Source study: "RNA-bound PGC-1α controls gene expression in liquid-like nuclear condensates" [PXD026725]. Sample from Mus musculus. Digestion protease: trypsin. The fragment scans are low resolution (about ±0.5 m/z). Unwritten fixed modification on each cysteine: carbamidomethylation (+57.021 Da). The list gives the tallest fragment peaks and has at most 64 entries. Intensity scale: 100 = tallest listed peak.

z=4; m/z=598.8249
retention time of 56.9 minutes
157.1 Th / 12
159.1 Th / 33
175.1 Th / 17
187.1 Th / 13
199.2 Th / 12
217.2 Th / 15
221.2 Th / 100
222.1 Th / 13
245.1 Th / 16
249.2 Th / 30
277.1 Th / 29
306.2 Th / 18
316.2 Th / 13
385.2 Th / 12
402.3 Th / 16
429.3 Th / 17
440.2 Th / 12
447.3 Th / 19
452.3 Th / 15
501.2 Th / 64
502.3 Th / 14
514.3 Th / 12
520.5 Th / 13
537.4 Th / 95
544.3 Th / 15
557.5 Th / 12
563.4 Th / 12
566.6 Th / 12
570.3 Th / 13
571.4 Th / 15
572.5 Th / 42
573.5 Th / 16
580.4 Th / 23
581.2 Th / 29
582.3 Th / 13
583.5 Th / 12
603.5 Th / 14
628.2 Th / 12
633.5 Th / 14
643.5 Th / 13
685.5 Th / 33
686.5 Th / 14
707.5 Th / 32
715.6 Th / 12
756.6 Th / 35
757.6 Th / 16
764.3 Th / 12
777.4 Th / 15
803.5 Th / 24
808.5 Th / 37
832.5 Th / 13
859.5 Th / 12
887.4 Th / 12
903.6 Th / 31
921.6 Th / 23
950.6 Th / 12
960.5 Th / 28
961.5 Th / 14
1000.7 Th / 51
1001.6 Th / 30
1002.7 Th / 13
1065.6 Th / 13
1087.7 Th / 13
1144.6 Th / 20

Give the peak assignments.
157.1 y1-H2O, 175.1 y1, 221.2 a2, 249.2 b2, 306.2 b3, 402.3 y3, 452.3 y8++, 572.5 y5, 573.5 y5 isotope, 685.5 y6, 686.5 y6 isotope, 756.6 y7, 757.6 y7 isotope, 903.6 y8, 960.5 b9-NH3 or y18++, 1000.7 y9, 1001.6 y9 isotope, 1087.7 y10

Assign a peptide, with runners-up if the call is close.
{"TFGAPRPYSSSGPSPFALAVVKR": "very high"}

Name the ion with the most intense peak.
m/z 221.2 is labelled a2, which refers to the first 2 residues (TF), charge 1+, minus CO.

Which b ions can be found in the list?
b2 and b3.

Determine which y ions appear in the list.
y1, y3, y5, y6, y7, y8, y9 and y10.

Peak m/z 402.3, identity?
m/z 402.3: y3, the last 3 residues (VKR), charge 1+.